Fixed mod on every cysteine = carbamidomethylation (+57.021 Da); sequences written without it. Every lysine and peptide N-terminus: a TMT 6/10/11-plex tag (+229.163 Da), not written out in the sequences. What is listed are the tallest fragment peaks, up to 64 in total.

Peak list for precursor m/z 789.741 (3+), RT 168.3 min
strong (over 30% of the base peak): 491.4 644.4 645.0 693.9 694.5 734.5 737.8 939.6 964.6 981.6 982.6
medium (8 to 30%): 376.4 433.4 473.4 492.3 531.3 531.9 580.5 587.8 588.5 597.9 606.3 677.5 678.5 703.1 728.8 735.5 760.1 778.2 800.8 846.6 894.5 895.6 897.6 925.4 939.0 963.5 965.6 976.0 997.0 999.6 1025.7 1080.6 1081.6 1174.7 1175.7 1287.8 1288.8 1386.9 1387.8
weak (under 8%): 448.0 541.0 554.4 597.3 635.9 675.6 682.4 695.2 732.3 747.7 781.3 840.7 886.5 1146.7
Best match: FSPNSSN[Deamidated]PIIVSCGWDK
Probability correct: 85%
Also possible: FSPN[Deamidated]SSNPIIVSCGWDK 10%
These differ only in where the modification sits.
Monoisotopic mass: 2366.1982 Da; Share of listed intensity explained: 61%; Cleavages seen: 12 of 16; From protein: Small ribosomal subunit protein RACK1 (RACK1, P63244); Taxon: Homo sapiens; Observed mass: 2366.201 Da; Order not shown by the fragments: F1-N4
Annotation (best match): 376.4 (y1), 448.0 (y5²⁺), 473.4 (y2-H2O), 491.4 (y2), 492.3 (y2 iso1), 531.3 (b8²⁺), 541.0 (y7²⁺), 587.8 (b9²⁺), 597.3 (y8²⁺), 644.4 (b10²⁺), 675.6 (b4), 677.5 (y3), 678.5 (y3 iso1), 693.9 (b11²⁺), 734.5 (y4), 735.5 (y4 iso1), 737.8 (b12²⁺), 760.1 (y11²⁺), 894.5 (y5), 895.6 (y5 iso1), 939.0 (b15²⁺), 963.5 (y6-H2O), 964.6 (b7), 965.6 (b7 iso1), 981.6 (y6), 982.6 (y6 iso1), 1080.6 (y7), 1081.6 (y7 iso1), 1146.7 (a9), 1174.7 (b9), 1175.7 (y8-H2O), 1287.8 (b10), 1288.8 (y9-H2O), 1386.9 (b11)

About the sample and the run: The sample analysed here came from Homo sapiens. The protease used was trypsin. Spectra were recorded on Orbitrap Fusion Lumos using CID fragmentation. Fragment tolerance: 0.5 m/z.